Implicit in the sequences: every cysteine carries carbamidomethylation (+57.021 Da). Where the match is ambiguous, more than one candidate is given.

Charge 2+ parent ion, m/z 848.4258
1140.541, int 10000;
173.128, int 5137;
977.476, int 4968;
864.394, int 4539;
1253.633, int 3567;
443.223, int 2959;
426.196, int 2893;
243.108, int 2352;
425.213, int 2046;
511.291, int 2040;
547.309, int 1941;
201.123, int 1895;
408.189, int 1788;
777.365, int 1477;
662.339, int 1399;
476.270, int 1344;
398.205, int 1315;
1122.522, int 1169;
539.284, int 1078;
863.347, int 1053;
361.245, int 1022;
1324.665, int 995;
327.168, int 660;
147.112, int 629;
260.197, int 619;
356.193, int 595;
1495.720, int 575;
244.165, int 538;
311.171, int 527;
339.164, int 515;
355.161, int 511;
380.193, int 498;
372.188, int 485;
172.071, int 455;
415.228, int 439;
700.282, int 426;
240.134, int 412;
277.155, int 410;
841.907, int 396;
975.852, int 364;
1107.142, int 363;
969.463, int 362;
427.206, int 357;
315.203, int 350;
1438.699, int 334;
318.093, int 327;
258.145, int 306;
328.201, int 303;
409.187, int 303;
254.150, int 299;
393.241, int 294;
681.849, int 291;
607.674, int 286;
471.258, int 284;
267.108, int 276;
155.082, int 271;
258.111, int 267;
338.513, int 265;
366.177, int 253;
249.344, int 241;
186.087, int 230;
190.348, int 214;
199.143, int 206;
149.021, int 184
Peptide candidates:
1) SLGNAIYLSDDADTIK	confident
Modifications: none
Explained intensity: 78%
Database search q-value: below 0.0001
Neutral mass: 1694.837 Da
Residues whose order the peaks leave open: S1-L2
Matched peaks: 1140.54 is y10, 173.13 is a2, 977.48 is y9, 864.39 is y8, 1253.63 is y11, 443.22 is b5, 426.20 is b5-17, 243.11 is int. GNA, 425.21 is b5-18, 547.31 is y5, 201.12 is b2, 777.37 is y7, 662.34 is y6, 476.27 is y4, 1122.52 is y10-18, 539.28 is b6-17, 361.25 is y3, 1324.67 is y12, 147.11 is y1, 260.20 is y2, 356.19 is int. LGNA, 1495.72 is y14, 355.16 is b4-17, 372.19 is b4, 172.07 is int. GN, 415.23 is a5, 240.13 is b3-18, 277.16 is int. IY, 1438.70 is y13, 318.09 is int. SDD, 258.15 is b3, 186.09 is int. NA

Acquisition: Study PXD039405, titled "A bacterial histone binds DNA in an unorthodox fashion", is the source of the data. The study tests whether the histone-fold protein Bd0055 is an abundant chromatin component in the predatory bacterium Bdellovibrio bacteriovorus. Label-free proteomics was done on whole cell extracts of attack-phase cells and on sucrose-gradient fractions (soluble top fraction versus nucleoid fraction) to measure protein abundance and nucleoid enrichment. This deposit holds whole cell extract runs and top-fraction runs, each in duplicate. The sample: organism: Bdellovibrio bacteriovorus; material: cells; extract: whole cell extract; method: Q Exactive, HCD, 120 min gradient. Proteolysis: trypsin. Fragmentation used: HCD.